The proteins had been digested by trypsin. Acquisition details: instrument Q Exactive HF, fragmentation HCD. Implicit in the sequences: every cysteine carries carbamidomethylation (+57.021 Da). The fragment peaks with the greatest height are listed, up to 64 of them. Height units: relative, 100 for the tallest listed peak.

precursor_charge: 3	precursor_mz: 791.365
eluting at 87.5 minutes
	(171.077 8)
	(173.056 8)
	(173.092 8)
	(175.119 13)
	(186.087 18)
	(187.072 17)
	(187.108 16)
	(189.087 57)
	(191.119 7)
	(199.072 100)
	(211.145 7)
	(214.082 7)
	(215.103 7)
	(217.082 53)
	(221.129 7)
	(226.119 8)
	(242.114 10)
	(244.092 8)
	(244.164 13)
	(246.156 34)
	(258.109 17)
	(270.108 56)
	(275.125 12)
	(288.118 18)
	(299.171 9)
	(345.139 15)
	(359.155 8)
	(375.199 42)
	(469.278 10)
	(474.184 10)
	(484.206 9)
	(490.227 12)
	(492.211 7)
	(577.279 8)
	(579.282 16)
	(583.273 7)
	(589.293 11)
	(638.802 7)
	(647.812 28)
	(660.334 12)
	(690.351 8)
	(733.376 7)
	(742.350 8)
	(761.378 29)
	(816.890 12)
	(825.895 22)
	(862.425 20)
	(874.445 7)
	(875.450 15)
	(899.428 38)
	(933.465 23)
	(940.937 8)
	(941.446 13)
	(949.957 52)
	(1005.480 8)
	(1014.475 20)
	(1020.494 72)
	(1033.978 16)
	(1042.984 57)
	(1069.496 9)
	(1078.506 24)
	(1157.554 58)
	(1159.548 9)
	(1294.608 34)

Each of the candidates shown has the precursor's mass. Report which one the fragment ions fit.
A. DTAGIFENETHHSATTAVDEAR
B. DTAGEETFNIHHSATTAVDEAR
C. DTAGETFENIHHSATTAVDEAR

C

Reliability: firm
Identified fragments: y1 (175.119), y2 (246.156), y3 (375.199), y4 (490.227), y5 (589.293), y6 (660.334), y7 (761.378), y8 (862.425), y9 (933.465), y10 (1020.494), y11 (1157.554), y11++ (579.282), y12 (1294.608), y12++ (647.812), y15++ (825.895), y16++ (899.428), y17++ (949.957), y18++ (1014.475), y19++ (1042.984), y20++ (1078.506), b2 (217.082), b3 (288.118), b4 (345.139), b5 (474.184), y12-H2O++ (638.802), y15-H2O++ (816.890), y17-NH3++ (941.446), y18-H2O++ (1005.480), y19-H2O++ (1033.978), y20-H2O++ (1069.496), b2-H2O (199.072), b3-H2O (270.108), a2 (189.087), internal TA (173.092), internal GE (187.072), internal VD-CO (187.108), internal VD (215.103), internal EN (244.092), internal AGE (258.109), internal HH (275.125), internal TAGE (359.155), internal TFEN (492.211)